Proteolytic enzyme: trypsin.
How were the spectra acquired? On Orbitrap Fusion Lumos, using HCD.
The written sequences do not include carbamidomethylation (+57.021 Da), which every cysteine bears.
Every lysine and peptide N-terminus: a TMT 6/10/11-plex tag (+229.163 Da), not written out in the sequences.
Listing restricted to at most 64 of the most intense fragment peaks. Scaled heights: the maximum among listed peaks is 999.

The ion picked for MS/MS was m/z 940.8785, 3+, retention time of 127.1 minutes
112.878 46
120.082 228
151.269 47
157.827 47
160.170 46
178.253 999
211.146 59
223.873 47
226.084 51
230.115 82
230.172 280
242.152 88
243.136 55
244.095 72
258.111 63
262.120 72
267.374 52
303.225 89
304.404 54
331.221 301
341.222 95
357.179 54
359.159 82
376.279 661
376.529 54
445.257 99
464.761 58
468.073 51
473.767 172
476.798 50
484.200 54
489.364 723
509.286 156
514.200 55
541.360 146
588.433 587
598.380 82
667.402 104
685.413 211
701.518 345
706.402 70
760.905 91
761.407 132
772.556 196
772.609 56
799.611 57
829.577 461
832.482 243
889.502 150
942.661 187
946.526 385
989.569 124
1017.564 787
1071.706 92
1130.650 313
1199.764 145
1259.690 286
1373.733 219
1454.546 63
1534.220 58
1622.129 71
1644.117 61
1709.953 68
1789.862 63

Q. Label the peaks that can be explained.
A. 120.082 -> immonium F | 211.146 -> int. PL | 226.084 -> int. EN-H2O | 230.115 -> int. TGA | 230.172 -> whole tag | 242.152 -> int. GAL | 243.136 -> int. LE | 244.095 -> int. EN | 258.111 -> int. GAE | 262.120 -> int. NF | 303.225 -> a(1) | 331.221 -> b(1) | 341.222 -> int. GAIV | 357.179 -> int. LEN | 359.159 -> int. TGAE | 376.279 -> y(1) | 489.364 -> y(2) | 541.360 -> b(3) | 588.433 -> y(3) | 598.380 -> b(4) | 667.402 -> b(5)-H2O | 685.413 -> b(5) | 701.518 -> y(4) | 772.556 -> y(5) | 829.577 -> y(6) | 832.482 -> b(6) | 889.502 -> b(7) | 942.661 -> y(7) | 946.526 -> b(8) | 989.569 -> a(9) | 1017.564 -> b(9) | 1071.706 -> y(8) | 1130.650 -> b(10) | 1199.764 -> y(10) | 1259.690 -> b(11) | 1373.733 -> b(12)

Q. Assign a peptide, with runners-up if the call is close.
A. TPLGSFGGALENFTGAELGAIVIK
Confidence in the match: 0.99

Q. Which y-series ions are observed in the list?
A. y1, y2, y3, y4, y5, y6, y7, y8 and y10.